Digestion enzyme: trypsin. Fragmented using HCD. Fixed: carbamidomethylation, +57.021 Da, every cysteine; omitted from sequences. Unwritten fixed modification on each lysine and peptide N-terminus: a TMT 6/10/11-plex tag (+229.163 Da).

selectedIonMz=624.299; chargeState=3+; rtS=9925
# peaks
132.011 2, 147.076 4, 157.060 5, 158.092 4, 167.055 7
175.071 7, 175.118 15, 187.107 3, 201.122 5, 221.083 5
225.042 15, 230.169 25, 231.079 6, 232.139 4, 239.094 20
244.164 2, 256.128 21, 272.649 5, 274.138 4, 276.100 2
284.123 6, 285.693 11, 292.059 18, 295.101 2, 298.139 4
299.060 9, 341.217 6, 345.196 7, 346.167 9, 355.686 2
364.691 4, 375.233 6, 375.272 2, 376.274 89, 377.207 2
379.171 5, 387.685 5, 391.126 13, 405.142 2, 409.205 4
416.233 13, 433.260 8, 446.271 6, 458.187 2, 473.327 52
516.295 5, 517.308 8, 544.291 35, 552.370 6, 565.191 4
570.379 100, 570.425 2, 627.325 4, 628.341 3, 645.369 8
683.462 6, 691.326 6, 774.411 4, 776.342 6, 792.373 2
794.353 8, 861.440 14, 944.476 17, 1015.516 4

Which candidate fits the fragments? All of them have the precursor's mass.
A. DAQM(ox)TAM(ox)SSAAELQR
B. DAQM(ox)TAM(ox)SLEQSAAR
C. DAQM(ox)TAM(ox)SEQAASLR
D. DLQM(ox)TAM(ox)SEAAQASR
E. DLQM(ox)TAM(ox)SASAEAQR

Candidate C.

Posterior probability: 0.99
Annotated peaks:
158.09 → y(1)-NH3
175.12 → y(1)
230.17 → cleaved tag
345.20 → b(1)
375.23 → y(3)
416.23 → b(2)
446.27 → y(4)
516.30 → a(3)
517.31 → y(5)
544.29 → b(3)
627.33 → b(4)-CH4SO
628.34 → y(6)-NH3
645.37 → y(6)
691.33 → b(4)
774.41 → y(7)
792.37 → b(5)
861.44 → y(8)
944.48 → y(9)-CH4SO
1015.52 → y(10)-CH4SO